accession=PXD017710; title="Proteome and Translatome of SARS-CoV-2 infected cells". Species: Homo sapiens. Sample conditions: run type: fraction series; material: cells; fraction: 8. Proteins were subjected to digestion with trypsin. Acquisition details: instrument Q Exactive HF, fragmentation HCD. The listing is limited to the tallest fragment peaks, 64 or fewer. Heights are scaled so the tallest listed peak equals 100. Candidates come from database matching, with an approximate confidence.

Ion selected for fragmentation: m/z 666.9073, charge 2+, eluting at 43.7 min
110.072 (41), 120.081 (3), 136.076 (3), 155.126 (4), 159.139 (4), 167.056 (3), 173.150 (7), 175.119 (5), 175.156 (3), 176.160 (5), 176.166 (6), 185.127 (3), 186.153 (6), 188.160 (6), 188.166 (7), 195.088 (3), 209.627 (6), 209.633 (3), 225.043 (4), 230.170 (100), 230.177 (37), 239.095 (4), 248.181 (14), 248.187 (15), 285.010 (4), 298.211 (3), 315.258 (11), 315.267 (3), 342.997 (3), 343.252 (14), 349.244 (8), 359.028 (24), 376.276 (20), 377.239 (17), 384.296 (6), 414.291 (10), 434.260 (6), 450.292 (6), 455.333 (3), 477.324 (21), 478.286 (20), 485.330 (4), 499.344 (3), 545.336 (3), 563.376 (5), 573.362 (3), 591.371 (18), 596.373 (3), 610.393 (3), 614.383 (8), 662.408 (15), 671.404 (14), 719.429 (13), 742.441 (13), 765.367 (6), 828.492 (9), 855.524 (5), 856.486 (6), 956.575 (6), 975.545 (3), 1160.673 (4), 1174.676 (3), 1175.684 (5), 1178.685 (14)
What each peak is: 376.276 is y1+ +K(tmt), 477.324 is y2+ +T, 614.383 is y3+ +H, 671.404 is y4+ +G, 742.441 is y5+ +A, 855.524 is y6+ +L, 956.575 is y7+ +T, 377.239 is b1+ +(tmt)-F, 478.286 is b2+ +T, 591.371 is b3+ +L, 662.408 is b4+ +A, 719.429 is b5+ +G, 856.486 is b6+ +H, 596.373 is y3-H2O+, 573.362 is b3-H2O+, 349.244 is a1+, 450.292 is a2+, 563.376 is a3+, 828.492 is a6+, 110.072 is Imm-H, 120.081 is Imm-F, 230.170 is whole tag
Top hit: (tmt)-FTLAGHTK(tmt) (99%)
Formula: C56[13C]8H103N13[15N]2O15
Theoretical neutral mass: 1331.7967 Da
Error: +2.5 ppm
Precursor neutral mass: 1331.800 Da